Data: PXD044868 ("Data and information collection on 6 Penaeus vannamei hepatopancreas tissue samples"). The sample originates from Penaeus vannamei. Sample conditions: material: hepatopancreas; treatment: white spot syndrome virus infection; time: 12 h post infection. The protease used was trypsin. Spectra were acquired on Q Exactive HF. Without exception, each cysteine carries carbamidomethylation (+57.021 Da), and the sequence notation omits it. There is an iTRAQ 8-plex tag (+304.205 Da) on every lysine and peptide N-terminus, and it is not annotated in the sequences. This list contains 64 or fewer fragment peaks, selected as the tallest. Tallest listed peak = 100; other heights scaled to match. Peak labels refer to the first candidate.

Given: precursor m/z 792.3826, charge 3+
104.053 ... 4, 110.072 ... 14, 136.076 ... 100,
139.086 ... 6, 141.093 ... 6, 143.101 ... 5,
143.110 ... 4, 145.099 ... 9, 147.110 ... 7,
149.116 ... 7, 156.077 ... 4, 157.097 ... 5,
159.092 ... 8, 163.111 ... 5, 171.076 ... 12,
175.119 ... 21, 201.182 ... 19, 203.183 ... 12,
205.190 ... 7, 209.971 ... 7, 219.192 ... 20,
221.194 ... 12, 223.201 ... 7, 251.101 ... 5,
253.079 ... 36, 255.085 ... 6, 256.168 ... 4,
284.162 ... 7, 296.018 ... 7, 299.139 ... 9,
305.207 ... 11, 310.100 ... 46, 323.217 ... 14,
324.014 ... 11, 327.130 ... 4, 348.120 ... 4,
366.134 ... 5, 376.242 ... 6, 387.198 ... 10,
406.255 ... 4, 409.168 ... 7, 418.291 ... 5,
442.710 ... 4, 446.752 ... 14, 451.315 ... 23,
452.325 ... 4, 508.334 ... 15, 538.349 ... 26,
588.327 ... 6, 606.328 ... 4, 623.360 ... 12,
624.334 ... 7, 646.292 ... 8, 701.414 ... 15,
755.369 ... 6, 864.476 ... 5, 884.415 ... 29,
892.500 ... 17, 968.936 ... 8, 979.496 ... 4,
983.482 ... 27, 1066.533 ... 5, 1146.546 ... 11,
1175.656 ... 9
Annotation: 104.05 (immonium M), 136.08 (immonium Y), 348.12 (internal SME), 406.26 (b(1)), 451.32 (y(1)), 538.35 (y(2)), 606.33 (b(3)-H2O), 624.33 (b(3)), 701.41 (y(3)), 755.37 (b(4)), 864.48 (y(4)), 884.42 (b(5)), 979.50 (y(5)), 983.48 (b(6)), 1066.53 (y(6)), 1146.55 (b(7))
Top hit: TMSMEVYYSDYYSK [firm]
Formula: C93[13C]14H159N21[15N]2O33S2
Calculated mass: 2374.1322 Da
Precursor error: -2.6 ppm
Matched intensity: 36%
Backbone bonds with an ion: 12 of 13
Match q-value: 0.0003
Protein match: protein-glutamine gamma-glutamyltransferase (A8QL63)
Residues: 613-626
Stretches of unproven order: M2-S3